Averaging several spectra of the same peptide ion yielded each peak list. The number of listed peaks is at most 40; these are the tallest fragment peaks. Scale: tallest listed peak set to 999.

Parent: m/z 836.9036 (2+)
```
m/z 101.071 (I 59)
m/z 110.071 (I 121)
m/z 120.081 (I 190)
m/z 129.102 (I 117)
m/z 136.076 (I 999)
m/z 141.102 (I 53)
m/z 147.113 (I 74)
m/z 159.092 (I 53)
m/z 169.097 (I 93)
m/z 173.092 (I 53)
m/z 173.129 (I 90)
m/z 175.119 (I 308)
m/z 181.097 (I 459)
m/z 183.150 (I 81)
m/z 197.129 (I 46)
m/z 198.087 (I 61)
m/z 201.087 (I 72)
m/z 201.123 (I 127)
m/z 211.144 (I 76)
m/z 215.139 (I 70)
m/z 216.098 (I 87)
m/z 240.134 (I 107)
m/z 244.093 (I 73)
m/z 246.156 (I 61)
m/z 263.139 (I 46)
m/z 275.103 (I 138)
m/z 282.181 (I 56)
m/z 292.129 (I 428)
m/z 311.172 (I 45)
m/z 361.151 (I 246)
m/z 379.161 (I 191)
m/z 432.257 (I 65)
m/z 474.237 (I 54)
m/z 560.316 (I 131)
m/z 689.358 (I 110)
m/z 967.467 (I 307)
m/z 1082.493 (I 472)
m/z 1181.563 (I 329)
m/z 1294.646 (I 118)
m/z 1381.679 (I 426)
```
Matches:
1) YQSLVDMFEQSVAR	0.99
Modified residues: none; Elemental formula: C73H113N19O24S; Monoisotopic mass: 1671.7927 Da; Backbone bonds with an ion: 10 of 13; Source protein: Long-chain-fatty-acid--CoA ligase (fadD, P69451); Residues: 22-35; Species: Escherichia coli; Order not shown by the fragments: Y1-Q2, M7-F8, S11-V12
Fragment ions: immonium Q at 101.071; immonium F at 120.081; immonium Y at 136.076; SL-CO internal at 173.129; y(1)+ at 175.119; QS-H2O internal at 198.087; SL internal at 201.123; QS internal at 216.098; y(2)+ at 246.156; b(2)-NH3+ at 275.103; b(2)+ at 292.129; b(3)-H2O+ at 361.151; b(3)+ at 379.161; y(4)+ at 432.257; b(4)-H2O+ at 474.237; y(5)+ at 560.316; y(6)+ at 689.358; y(8)+ at 967.467; y(9)+ at 1082.493; y(10)+ at 1181.563; y(11)+ at 1294.646; y(12)+ at 1381.679

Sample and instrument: Sample: Escherichia coli. Precursor fragmentation: HCD.